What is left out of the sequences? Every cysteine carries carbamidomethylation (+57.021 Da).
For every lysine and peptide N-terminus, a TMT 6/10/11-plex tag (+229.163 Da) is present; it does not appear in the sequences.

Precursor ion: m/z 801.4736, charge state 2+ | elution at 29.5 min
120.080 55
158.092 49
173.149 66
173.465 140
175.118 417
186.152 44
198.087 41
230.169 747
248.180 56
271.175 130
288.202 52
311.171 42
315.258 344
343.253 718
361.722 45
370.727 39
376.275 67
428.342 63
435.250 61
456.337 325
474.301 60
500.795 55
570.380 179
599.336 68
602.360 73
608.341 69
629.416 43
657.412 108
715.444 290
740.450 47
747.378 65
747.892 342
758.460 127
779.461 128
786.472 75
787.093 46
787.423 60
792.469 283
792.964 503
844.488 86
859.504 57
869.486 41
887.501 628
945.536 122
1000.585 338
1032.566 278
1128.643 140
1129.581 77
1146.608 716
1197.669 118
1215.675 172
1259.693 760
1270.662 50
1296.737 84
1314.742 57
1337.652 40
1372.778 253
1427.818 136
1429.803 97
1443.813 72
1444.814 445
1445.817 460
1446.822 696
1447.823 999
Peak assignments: y1 +R 175.12, y2 +L 288.20, y4 +SV 474.30, y5 +Q 602.36, y6 +I 715.44, y7 +E 844.49, y8 +T 945.54, y9 +S 1032.57, y10 +N 1146.61, y11 +I 1259.69, b1 +L 343.25, b2 +I 456.34, b3 +N 570.38, b4 +S 657.41, b5 +T 758.46, b6 +E 887.50, b7 +I 1000.59, b8 +Q 1128.64, b9 +S 1215.68, b10 +V 1314.74, b11 +L 1427.82, y1-17 158.09, y2-17 271.18, y10-17 1129.58, b5-18 740.45, b6-18 869.49, b9-18 1197.67, b10-18 1296.74, a1 315.26, a2 428.34, a4 629.42, a6 859.50, precursor-18^2+ 792.47, precursor-17^2+ 792.96, intact tag 230.17
Leading candidate: LINSTEIQSVLR, probability 0.99
PTMs: only the fixed ones | Elemental formula: C67[13C]4H125N18[15N]O22 | Mass error: -1.5 ppm | Share of listed intensity explained: 64% | Species: Chaetomium thermophilum | Observed mass: 1600.933 Da

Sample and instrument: The sample derives from Thermochaetoides thermophila. Experimental condition: strain: CGMCC 3.17990; material: mycelium; medium: CCM medium; time: 3 days growth; temperature: 30, 50 and 55 °C mixed in one TMT set; fraction: 17. The digestion used trypsin. Instrument: Q Exactive Plus, HCD.